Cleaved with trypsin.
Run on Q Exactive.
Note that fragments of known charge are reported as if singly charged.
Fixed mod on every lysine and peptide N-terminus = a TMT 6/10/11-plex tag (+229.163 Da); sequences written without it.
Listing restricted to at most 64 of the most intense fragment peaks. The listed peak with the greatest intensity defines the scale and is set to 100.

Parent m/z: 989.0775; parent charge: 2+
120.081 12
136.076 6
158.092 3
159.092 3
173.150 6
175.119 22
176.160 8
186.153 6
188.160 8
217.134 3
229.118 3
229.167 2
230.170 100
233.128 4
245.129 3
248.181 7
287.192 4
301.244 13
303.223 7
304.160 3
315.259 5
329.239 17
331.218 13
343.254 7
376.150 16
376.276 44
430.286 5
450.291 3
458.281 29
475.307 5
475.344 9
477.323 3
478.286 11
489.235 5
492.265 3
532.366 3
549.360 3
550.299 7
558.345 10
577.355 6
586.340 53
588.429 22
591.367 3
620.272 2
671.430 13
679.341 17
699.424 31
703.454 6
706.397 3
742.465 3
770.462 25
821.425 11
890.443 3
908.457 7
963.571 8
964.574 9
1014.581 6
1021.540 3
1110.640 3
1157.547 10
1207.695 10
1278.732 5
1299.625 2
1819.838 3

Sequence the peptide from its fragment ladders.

The 2+ precursor at m/z 989.0775 corresponds to a neutral mass of 1976.140 Da.

With water plus a proton (19.018) as the starting point, the y ladder from the C-terminus reads:
y1 376.276: +357.258 = K(+229.16)
y2 475.344: +99.068 = V
y3 588.429: +113.085 = L/I
y4 703.454: +115.025 = D
y6 963.571: +260.117 = maybe L/I + M(+15.99), or P + Y; order not shown
y7 1110.640: +147.069 = F
y8 1207.695: +97.055 = P
y9 1278.732: +71.037 = A
From the last y ion to the intact peptide (MH+): 698.42 = a gap, not read here

b ions, from the N-terminus, starting at a proton (1.007):
b1 329.239: +328.232 = V with the terminal +229.16
b2 458.281: +129.042 = E
b3 586.340: +128.059 = Q
b4 699.424: +113.084 = L/I
b5 770.462: +71.038 = A
b7 1014.581: +244.119 = maybe F + P, or L/I + M; order not shown

That gives VEQLAPF<260.117>DLVK; these steps do not settle the rest. Each L may be isoleucine.

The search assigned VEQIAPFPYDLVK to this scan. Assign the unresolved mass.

PY weighs 260.116, for the gap of 260.117.
Whole peptide: calculated 1976.139 Da, measured 1976.140.

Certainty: 99%
Fragment ions: 120.081 immonium F, 136.076 immonium Y, 217.134 PF-CO internal, 229.118 DL internal, 230.170 cleaved tag, 245.129 PF internal, 301.244 a1, 329.239 b1, 376.150 PYD internal, 376.276 y1, 430.286 a2, 458.281 b2, 475.344 y2, 489.235 PYDL internal, 558.345 a3, 586.340 b3, 588.429 y3, 620.272 PFPYD internal, 671.430 a4, 699.424 b4, 703.454 y4, 742.465 a5, 770.462 b5, 963.571 y6, 964.574 y6 isotope, 1014.581 b7, 1110.640 y7, 1207.695 y8, 1278.732 y9